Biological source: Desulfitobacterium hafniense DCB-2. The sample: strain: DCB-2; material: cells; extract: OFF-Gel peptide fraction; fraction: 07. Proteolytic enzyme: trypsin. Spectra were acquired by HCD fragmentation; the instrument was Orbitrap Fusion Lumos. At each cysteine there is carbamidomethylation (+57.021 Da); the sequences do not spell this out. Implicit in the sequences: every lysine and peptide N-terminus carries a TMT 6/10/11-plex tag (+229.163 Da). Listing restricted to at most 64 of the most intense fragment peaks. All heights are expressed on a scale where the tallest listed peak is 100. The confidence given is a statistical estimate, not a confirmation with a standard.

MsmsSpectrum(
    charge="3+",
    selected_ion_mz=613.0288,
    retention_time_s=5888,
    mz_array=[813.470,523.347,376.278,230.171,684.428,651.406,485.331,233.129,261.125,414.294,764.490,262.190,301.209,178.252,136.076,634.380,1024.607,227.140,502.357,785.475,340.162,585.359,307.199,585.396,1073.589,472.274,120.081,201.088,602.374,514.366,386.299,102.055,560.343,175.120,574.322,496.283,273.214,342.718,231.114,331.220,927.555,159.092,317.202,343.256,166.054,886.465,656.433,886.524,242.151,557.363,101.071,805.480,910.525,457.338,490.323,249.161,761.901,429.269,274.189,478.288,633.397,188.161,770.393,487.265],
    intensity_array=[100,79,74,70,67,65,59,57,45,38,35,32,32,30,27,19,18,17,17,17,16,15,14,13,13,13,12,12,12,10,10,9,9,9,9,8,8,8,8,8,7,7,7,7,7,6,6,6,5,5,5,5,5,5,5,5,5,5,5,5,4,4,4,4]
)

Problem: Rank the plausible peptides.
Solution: ALAQAEPYIQFK
ID confidence: 99%

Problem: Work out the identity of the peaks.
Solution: 813.470 = b6 | 523.347 = y2 | 376.278 = y1 | 230.171 = tag ion | 684.428 = b5 | 651.406 = y3 | 485.331 = b3 | 233.129 = internal-PY-CO | 261.125 = internal-PY | 414.294 = b2 | 764.490 = y4 | 301.209 = b1 | 136.076 = imm(Y) | 634.380 = y3-NH3 | 1024.607 = y6 | 785.475 = a6 | 1073.589 = b8 | 120.081 = imm(F) | 201.088 = internal-AE | 386.299 = a2 | 102.055 = imm(E) | 273.214 = a1 | 927.555 = y5 | 656.433 = a5 | 242.151 = internal-IQ | 101.071 = imm(Q) | 910.525 = b7 | 457.338 = a3 | 633.397 = y3-H2O

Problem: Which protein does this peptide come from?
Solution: DNA primase (dnaG, B8FTY2), residues 364 to 375.

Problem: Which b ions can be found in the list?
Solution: b1, b2, b3, b5, b6, b7 and b8.

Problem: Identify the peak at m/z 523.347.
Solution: m/z 523.347 is due to y2, that is, the last 2 residues (FK), charge 1+.